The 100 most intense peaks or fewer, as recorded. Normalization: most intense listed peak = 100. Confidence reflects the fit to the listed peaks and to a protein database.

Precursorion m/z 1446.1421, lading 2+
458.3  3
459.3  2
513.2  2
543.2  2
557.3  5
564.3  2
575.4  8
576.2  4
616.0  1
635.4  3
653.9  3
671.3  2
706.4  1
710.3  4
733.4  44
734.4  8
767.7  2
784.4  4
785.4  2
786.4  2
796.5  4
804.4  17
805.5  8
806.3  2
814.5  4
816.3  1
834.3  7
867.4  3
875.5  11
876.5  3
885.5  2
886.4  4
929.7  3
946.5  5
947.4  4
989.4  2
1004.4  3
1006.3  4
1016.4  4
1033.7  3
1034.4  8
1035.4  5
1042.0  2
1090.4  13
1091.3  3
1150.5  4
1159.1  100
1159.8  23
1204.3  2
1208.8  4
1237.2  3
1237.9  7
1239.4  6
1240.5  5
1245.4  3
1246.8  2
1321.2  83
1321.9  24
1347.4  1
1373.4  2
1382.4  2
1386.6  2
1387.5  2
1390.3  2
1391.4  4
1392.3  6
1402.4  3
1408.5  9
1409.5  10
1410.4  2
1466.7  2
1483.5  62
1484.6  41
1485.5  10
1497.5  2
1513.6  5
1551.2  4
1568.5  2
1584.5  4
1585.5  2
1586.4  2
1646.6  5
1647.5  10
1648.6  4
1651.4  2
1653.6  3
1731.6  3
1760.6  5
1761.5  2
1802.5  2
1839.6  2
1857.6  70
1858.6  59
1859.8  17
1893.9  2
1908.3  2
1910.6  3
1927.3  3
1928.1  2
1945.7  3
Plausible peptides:
1. SYPAGVPAAAC(+45.99)PNYPFC(+45.99)GSAAAPAGYVAR, probability 0.99
PTMs: methylthio (MMTS) blocking on C11 and methylthio (MMTS) blocking on C17
Chemical formula: C128H187N33O36S4
Calculated monoisotopic mass: 2890.2699 Da
Matched intensity: 66%
Bonds covered: 15 of 28
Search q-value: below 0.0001
Fragment ions:
557.3	b6-H2O
575.4	b6
733.4	y7
734.4	y7 isotope
796.5	b9-H2O
804.4	y8
805.5	y8 isotope
814.5	b9
867.4	b10-H2O
875.5	y9
876.5	y9 isotope
885.5	b10
946.5	y10
947.4	y10 isotope
1006.3	a11
1034.4	b11
1035.4	b11 isotope
1090.4	y12
1091.3	y12 isotope
1159.1	y23²⁺
1237.2	y25²⁺
1239.4	y13
1240.5	y13 isotope
1245.4	b13
1321.2	y27²⁺
1390.3	b14-H2O
1391.4	b14-NH3
1408.5	b14
1409.5	b14 isotope
1466.7	y15-NH3
1483.5	y15
1484.6	y15 isotope
1646.6	y16
1760.6	y17
1761.5	y17 isotope
1857.6	y18
1945.7	b19

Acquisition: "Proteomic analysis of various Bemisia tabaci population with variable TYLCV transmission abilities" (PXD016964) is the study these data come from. In terms of species, the sample is from Bemisia tabaci. Recorded for this sample: material: whole adult insects; medium: cotton seedlings. Digestion enzyme: trypsin. MS used: LTQ Orbitrap Velos. MS2 resolution: low (0.5 m/z tolerance).